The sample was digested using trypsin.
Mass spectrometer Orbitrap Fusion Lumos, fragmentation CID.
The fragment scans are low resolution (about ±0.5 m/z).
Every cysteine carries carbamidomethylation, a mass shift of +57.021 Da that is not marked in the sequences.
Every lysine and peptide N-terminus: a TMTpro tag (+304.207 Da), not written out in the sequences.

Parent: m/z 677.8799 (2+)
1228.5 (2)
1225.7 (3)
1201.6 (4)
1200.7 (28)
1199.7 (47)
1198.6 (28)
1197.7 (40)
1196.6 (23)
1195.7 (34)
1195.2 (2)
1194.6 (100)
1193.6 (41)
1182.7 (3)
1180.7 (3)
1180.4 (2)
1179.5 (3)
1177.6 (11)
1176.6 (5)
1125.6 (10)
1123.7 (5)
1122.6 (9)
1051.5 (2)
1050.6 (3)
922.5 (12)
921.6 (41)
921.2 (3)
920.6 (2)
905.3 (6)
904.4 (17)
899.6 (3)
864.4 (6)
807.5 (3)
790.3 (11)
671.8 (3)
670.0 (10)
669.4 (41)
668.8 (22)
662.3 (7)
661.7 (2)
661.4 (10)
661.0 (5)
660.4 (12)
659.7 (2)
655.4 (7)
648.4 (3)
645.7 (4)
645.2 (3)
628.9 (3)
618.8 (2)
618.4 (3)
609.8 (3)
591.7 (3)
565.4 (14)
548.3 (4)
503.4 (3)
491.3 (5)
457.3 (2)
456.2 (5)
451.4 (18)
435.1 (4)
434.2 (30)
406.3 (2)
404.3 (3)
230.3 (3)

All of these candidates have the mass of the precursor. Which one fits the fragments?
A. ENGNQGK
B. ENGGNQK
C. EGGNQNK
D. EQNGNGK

C, sequence EGGNQNK.

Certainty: 0.99
Annotation:
404.3  y4²⁺
406.3  a1
434.2  b1
435.1  b1 isotope
451.4  y1
491.3  b2
565.4  y2
668.8  precursor-H2O²⁺
790.3  b5
807.5  y4
864.4  y5
904.4  b6
905.3  b6 isotope
921.6  y6
922.5  y6 isotope